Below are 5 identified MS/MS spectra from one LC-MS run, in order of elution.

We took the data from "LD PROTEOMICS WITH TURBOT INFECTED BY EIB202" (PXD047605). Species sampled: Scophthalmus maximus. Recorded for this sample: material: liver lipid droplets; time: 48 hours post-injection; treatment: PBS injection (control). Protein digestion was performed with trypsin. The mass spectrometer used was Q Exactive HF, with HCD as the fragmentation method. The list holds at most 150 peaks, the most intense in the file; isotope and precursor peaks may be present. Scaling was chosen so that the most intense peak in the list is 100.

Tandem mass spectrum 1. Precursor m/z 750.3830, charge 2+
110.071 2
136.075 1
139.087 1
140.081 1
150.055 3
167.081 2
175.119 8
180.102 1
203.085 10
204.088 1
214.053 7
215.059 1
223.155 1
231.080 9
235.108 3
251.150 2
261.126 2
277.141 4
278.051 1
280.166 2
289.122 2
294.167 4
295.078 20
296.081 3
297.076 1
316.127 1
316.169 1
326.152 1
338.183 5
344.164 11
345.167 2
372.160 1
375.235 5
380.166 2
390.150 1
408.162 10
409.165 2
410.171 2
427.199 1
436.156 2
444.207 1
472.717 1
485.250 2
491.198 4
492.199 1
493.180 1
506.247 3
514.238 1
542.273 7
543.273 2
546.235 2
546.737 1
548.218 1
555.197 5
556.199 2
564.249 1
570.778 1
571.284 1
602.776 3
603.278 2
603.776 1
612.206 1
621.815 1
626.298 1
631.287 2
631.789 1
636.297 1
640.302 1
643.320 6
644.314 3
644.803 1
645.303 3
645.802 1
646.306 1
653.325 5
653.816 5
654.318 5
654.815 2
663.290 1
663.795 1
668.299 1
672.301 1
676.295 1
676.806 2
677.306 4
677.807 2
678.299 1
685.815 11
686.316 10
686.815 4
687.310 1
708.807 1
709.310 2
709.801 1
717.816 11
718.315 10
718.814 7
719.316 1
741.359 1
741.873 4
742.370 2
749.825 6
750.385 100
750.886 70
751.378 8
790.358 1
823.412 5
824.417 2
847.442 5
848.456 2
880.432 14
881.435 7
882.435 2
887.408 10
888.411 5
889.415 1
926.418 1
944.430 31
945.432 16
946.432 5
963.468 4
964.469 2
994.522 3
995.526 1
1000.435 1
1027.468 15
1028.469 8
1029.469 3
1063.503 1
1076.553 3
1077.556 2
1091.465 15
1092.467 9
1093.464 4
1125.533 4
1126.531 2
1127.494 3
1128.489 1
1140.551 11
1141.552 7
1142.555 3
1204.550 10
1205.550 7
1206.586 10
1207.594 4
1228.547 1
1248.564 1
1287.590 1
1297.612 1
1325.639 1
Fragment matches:
- 175.12: y1 +R
- 375.24: y3 +SL
- 653.33: y5 +YD
- 994.52: y8 +LID
- 294.17: b2 +HR
- 506.25: b4 +PD
- 847.44: b7 +LID
- 1125.53: b9 +YD
- 1325.64: b11 +SL
- 636.30: y5-NH3
- 277.14: b2-NH3
- 654.32: b11-H2O²⁺
- 741.87: precursor-NH3²⁺
- 750.39: precursor²⁺
- 110.07: immonium H
- 136.08: immonium Y
- 654.82: b11-H2O²⁺ isotope
- 742.37: precursor-NH3²⁺ isotope
- 750.89: precursor²⁺ isotope
- 995.53: y8 isotope
- 1126.53: b9 isotope
Top candidate: HRPDLIDYDSLR
Confidence: fairly confident
Other possibilities: none found
Cleavages seen: 5 of 11

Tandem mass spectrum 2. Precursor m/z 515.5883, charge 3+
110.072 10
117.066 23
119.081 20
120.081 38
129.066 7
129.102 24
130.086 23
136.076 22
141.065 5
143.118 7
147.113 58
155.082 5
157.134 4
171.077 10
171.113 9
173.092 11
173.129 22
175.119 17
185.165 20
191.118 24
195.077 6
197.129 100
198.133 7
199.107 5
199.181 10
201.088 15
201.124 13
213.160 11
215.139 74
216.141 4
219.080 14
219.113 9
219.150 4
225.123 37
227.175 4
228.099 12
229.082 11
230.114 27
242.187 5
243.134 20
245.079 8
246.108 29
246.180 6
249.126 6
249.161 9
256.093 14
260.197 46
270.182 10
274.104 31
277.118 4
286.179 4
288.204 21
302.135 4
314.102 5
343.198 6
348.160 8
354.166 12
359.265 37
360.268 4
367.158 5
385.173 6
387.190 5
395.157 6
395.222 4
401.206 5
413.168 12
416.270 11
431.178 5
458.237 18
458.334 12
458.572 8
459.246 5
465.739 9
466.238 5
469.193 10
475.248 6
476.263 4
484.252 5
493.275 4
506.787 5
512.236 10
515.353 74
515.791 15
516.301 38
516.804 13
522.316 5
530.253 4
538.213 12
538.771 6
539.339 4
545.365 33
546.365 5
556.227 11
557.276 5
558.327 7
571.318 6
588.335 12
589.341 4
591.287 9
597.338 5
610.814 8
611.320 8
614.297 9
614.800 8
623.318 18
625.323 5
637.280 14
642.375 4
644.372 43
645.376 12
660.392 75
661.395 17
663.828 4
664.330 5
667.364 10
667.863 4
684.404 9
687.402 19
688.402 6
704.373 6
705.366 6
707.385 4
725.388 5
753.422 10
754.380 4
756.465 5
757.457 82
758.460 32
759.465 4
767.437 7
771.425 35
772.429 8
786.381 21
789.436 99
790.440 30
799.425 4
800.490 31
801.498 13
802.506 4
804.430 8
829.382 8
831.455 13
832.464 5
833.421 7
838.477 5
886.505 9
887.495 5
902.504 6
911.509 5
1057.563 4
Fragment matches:
- 147.11: y1 +K
- 484.25: y4 +HAE
- 597.34: y5 +L
- 725.39: y6 +Q
- 838.48: y7 +L
- 614.30: y10²⁺ +DNC(cam)
- 663.83: y11²⁺ +V
- 219.11: b2 +AF
- 129.10: y1-H2O
- 130.09: y1-NH3
- 466.24: y4-H2O
- 707.39: y6-H2O
- 191.12: a2
- 110.07: immonium H
- 120.08: immonium F
- 614.80: y10²⁺ isotope
- 664.33: y11²⁺ isotope
Top candidate: AFVDNC(cam)LQLHAEK
Confidence: fairly confident
Other possibilities: none found
Cleavages seen: 7 of 12
Probably co-isolated: TQLVLNVDK, charge 2, m/z 515.30; its peaks: b2 230.11, b3 343.20, y4 475.25, y5 588.34, y6 687.40, y7 800.49

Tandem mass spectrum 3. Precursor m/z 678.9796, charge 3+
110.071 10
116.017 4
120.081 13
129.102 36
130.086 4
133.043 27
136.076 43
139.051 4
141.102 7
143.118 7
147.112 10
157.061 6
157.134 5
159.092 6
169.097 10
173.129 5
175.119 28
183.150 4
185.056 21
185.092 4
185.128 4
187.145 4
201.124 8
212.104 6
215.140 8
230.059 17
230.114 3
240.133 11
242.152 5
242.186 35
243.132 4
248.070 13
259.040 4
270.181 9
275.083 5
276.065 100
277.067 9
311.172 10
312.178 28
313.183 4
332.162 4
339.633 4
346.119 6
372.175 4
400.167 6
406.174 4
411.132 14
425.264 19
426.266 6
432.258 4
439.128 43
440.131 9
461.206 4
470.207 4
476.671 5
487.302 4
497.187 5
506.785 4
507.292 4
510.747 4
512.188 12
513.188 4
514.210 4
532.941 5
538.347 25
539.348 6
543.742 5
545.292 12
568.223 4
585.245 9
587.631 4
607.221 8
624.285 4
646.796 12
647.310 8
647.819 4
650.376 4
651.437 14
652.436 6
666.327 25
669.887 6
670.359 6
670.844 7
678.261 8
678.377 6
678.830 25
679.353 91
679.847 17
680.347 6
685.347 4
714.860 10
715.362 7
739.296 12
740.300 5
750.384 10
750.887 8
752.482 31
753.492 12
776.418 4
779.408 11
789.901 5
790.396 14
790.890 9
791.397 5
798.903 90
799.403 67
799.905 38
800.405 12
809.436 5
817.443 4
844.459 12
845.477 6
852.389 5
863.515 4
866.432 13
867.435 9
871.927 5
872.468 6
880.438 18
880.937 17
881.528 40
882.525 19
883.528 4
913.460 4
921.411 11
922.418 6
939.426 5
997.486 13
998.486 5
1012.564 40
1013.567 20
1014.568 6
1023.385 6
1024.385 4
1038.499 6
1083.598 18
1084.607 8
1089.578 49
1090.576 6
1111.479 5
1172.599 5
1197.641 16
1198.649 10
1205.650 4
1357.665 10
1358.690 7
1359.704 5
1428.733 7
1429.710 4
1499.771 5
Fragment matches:
- 175.12: y1 +R
- 312.18: y2 +H
- 425.26: y3 +I
- 538.35: y4 +L
- 651.44: y5 +L
- 752.48: y6 +T
- 881.53: y7 +E
- 1012.56: y8 +M
- 506.79: y8²⁺
- 1083.60: y9 +A
- 1197.64: y10 +N
- 1357.67: y11 +C(cam)
- 1428.73: y12 +A
- 714.86: y12²⁺
- 1499.77: y13 +A
- 750.38: y13²⁺
- 798.90: y14²⁺ +P
- 532.94: y14³⁺
- 880.44: y15²⁺ +Y
- 276.07: b2 +C(cam)D
- 439.13: b3 +Y
- 607.22: b5 +PA
- 1023.39: b9
- 863.52: y7-H2O
- 432.26: y7-H2O²⁺
- 789.90: y14-H2O²⁺
- 790.40: y14-NH3²⁺
- 871.93: y15-NH3²⁺
- 133.04: a1
- 248.07: a2
- 411.13: a3
- 141.10: internal-PA-CO
- 169.10: internal-PA
- 187.15: internal-TL-CO
- 215.14: internal-TL
- 240.13: internal-PAA
- 275.08: internal-C(cam)N
- 332.16: internal-YPA
- 346.12: internal-AC(cam)N
- 400.17: internal-PAAC(cam)
- 514.21: internal-PAAC(cam)N
- 585.25: internal-PAAC(cam)NA
- 110.07: immonium H
- 136.08: immonium Y
- 277.07: b2 isotope
- 313.18: y2 isotope
- 426.27: y3 isotope
- 440.13: b3 isotope
- 539.35: y4 isotope
- 652.44: y5 isotope
- 715.36: y12²⁺ isotope
- 750.89: y13²⁺ isotope
- 753.49: y6 isotope
- 799.40: y14²⁺ isotope
- 799.91: y14²⁺ 2nd isotope
- 800.41: y14²⁺ 3rd isotope
- 880.94: y15²⁺ isotope
- 882.53: y7 isotope
- 883.53: y7 2nd isotope
- 1013.57: y8 isotope
- 1014.57: y8 2nd isotope
- 1024.39: b9 isotope
- 1084.61: y9 isotope
- 1198.65: y10 isotope
Top candidate: C(cam)DYPAAC(cam)NAMETLLIHR
Confidence: confident
Other possibilities: none found
Cleavages seen: 15 of 16
Probably co-isolated: HNSGDLDISVMSEYIAQR, charge 3, m/z 678.99; its peaks: y4 487.30, y6 779.41, b8 852.39, b9 939.43, y8 997.49

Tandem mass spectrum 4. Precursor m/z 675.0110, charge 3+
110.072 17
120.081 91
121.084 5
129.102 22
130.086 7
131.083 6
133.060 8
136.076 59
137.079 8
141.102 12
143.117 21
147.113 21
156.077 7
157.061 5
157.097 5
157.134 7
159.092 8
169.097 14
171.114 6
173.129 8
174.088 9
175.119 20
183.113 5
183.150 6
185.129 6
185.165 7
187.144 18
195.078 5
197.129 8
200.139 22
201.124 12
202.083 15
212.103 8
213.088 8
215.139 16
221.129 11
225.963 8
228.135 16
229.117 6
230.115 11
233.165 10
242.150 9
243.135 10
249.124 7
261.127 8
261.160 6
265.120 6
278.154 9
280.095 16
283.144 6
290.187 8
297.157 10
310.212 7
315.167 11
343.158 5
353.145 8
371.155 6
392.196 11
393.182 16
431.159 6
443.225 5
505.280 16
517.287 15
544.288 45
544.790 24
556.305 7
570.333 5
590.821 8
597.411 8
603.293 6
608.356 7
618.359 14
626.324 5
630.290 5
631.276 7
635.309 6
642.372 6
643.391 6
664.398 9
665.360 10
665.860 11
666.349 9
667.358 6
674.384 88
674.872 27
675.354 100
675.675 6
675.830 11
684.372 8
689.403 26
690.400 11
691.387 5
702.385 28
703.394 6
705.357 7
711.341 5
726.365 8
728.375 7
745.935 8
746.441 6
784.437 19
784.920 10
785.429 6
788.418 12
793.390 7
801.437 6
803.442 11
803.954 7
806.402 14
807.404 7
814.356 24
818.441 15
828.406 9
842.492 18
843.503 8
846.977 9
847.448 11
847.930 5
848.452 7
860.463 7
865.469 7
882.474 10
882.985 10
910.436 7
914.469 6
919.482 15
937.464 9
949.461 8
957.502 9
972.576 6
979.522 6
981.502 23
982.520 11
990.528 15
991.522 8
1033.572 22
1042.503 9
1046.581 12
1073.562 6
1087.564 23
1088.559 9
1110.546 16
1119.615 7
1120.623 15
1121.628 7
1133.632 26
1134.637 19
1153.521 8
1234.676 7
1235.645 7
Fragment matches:
- 147.11: y1 +K
- 278.15: y2 +M
- 392.20: y3 +N
- 505.28: y4 +L
- 618.36: y5 +L
- 689.40: y6 +A
- 818.44: y7 +E
- 981.50: y8 +Y
- 1110.55: y9 +E
- 202.08: b2 +NS
- 315.17: b3 +I
- 443.23: b4 +Q
- 556.31: b5 +L
- 684.37: b6 +Q
- 1042.50: b9 +TQE
- 129.10: y1-H2O
- 130.09: y1-NH3
- 261.13: y2-NH3
- 297.16: b3-H2O
- 666.35: b6-H2O
- 174.09: a2
- 136.08: immonium Y
- 137.08: immonium Y isotope
- 667.36: b6-H2O isotope
Top candidate: NSIQLQTQEYEALLNMK
Confidence: confident
Other possibilities: none found
Cleavages seen: 14 of 16

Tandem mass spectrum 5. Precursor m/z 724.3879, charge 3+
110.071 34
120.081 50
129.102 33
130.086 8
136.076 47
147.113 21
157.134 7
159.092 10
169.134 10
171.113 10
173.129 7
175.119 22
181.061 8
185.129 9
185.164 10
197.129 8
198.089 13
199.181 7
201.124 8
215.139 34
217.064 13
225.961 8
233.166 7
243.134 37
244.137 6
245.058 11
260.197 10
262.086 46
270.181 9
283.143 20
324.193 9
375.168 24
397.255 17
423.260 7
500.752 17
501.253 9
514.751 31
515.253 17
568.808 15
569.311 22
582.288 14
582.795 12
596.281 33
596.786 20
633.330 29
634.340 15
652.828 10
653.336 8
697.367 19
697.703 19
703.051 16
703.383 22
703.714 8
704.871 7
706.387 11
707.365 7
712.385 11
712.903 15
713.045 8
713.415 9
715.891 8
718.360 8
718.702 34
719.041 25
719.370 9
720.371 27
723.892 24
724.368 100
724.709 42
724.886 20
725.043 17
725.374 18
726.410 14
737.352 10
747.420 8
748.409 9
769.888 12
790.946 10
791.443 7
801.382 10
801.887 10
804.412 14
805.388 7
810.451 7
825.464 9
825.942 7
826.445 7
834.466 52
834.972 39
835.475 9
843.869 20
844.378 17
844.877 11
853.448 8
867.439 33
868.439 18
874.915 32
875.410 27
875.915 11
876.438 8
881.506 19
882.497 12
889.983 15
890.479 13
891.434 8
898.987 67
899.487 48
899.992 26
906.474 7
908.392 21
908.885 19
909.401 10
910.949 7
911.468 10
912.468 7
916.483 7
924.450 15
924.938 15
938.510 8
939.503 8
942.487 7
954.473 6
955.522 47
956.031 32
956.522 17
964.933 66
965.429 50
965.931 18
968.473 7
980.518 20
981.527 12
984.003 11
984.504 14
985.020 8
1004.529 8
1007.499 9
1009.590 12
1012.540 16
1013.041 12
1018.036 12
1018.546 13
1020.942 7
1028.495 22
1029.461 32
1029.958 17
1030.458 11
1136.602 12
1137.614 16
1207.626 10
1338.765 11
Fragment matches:
- 147.11: y1 +K
- 260.20: y2 +L
- 397.26: y3 +H
- 881.51: y7
- 1009.59: y8 +K
- 1338.77: y11 +ESL
- 790.95: y13²⁺ +EI
- 834.47: y14²⁺ +S
- 898.99: y15²⁺ +E
- 955.52: y16²⁺ +L
- 1012.54: y17²⁺ +N
- 262.09: b2 +M(ox)N
- 375.17: b3 +L
- 129.10: y1-H2O
- 130.09: y1-NH3
- 825.46: y14-H2O²⁺
- 825.94: y14-NH3²⁺
- 889.98: y15-H2O²⁺
- 198.09: b2-CH4SO
- 245.06: b2-NH3
- 703.05: precursor-CH4SO³⁺
- 718.70: precursor-NH3³⁺
- 110.07: immonium H
- 703.38: precursor-CH4SO³⁺ isotope
- 703.71: precursor-CH4SO³⁺ 2nd isotope
- 719.04: precursor-NH3³⁺ isotope
- 719.37: precursor-NH3³⁺ 2nd isotope
- 791.44: y13²⁺ isotope
- 826.45: y14-NH3²⁺ isotope
- 834.97: y14²⁺ isotope
- 835.48: y14²⁺ 2nd isotope
- 890.48: y15-H2O²⁺ isotope
- 899.49: y15²⁺ isotope
- 899.99: y15²⁺ 2nd isotope
- 956.03: y16²⁺ isotope
- 1013.04: y17²⁺ isotope
Top candidate: M(ox)NLESEIESLKEELIHLK
Confidence: fairly confident
Other possibilities: none found
Cleavages seen: 11 of 17